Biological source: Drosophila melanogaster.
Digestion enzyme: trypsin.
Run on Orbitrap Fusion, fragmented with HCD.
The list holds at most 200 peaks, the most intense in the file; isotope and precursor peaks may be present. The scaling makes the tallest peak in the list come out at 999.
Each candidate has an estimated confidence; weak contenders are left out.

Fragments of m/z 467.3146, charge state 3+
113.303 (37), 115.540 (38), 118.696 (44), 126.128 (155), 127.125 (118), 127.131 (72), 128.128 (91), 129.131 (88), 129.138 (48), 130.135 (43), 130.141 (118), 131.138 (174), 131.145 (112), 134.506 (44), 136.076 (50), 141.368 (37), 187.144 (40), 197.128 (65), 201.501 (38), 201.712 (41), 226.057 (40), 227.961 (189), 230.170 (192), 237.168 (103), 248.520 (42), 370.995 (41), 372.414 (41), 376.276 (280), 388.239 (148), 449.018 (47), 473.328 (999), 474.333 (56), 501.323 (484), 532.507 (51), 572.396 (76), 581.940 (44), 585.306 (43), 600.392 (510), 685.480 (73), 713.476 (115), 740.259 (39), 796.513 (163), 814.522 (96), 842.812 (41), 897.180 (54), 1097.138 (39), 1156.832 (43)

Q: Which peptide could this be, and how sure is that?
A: {"[TMT6plex]-GTLVITIPK[TMT6plex]": 0.99}

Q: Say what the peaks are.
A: 376.276: y1 | 473.328: y2 | 237.168: y2(2+) | 388.239: b2 | 501.323: b3 | 600.392: b4 | 713.476: b5 | 814.522: b6 | 796.513: b6-H2O | 572.396: a4 | 685.480: a5 | 230.170: whole tag | 126.128: reporter | 127.125: reporter | 127.131: reporter | 128.128: reporter | 129.131: reporter | 129.138: reporter | 130.135: reporter | 130.141: reporter | 131.138: reporter | 131.145: reporter | 474.333: y2+i

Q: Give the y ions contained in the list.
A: y1 and y2.

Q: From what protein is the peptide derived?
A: Neuroglian (Nrg, P20241), residues 94 to 102; it is shared, with other genes numbering 1.

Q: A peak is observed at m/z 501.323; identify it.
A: The ion observed at m/z 501.323 is b3. It represents the first 3 residues (GTL), charge 1+.

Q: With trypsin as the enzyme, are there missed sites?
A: No site was missed.